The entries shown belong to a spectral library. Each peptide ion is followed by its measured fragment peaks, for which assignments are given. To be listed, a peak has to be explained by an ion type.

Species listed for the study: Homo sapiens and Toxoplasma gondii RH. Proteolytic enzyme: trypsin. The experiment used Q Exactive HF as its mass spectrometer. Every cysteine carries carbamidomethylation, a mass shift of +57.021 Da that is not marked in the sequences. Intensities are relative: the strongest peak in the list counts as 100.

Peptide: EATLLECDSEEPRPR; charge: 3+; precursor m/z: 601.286
694.317/100 (y11(2+))
637.776/84 (y10(2+))
901.422/81 (precursor(2+))
756.848/48 (b13-H2O(2+))
801.395/40 (y13(2+))
750.864/39 (y12(2+))
573.255/34 (y9(2+))
628.777/31 (y10-H2O(2+))
525.331/25 (y4)
435.725/22 (y7(2+))
766.376/19 (y6-NH3)
508.304/14 (y4-NH3)
175.120/12 (y1)
272.173/6 (y2)
397.213/6 (b4-H2O)
173.093/5 (a2)
255.148/4 (y2-NH3)
284.126/4 (b3-H2O)
263.168/4 (y4(2+))
Reliability: confident, 99%

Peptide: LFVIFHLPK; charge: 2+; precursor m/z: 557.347
120.081/100 (imm. F)
233.166/77 (a2)
754.459/70 (y6)
261.160/59 (b2)
853.535/53 (y7)
641.379/50 (y5)
757.438/40 (b6)
244.167/22 (y2)
110.072/19 (imm. H)
129.103/17 (y1-H2O)
357.251/17 (y3)
147.113/15 (y1)
494.311/13 (y4)
130.087/9 (y1-NH3)
Reliability: confident, 99%

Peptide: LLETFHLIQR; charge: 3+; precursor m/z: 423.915
666.411/100 (y5)
529.351/98 (y4)
813.475/68 (y6)
914.521/57 (y7)
416.261/51 (y3)
333.707/40 (y5(2+))
513.282/34 (y8-H2O(2+))
120.081/31 (imm. F)
175.119/24 (y1)
199.181/20 (a2)
110.072/18 (imm. H)
522.287/17 (y8(2+))
457.764/13 (y7(2+))
303.179/11 (y2)
741.401/10 (b6)
539.302/9 (b9-H2O(2+))
286.151/9 (y2-NH3)
635.374/8 (precursor(2+))
251.151/8 (internal-HL)
Reliability: confident, 99%

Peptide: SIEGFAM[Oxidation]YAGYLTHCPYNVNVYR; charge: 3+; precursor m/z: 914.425
1024.522/100 (y8)
1184.554/72 (y9)
1321.626/50 (y10)
1422.661/46 (y11)
995.470/28 (y16(2+))
1072.501/24 (y18-CH4SO(2+))
1535.738/23 (y12)
1036.984/15 (y17-CH4SO(2+))
878.423/15 (y14(2+))
1068.986/10 (y17(2+))
173.129/8 (a2)
1104.501/7 (y18(2+))
551.296/4 (y4)
661.310/4 (y10(2+))
201.124/3 (b2)
504.250/3 (y8-NH3(2+))
175.119/2 (y1)
120.081/2 (imm. F)
650.362/2 (y5)
Reliability: confident, 99%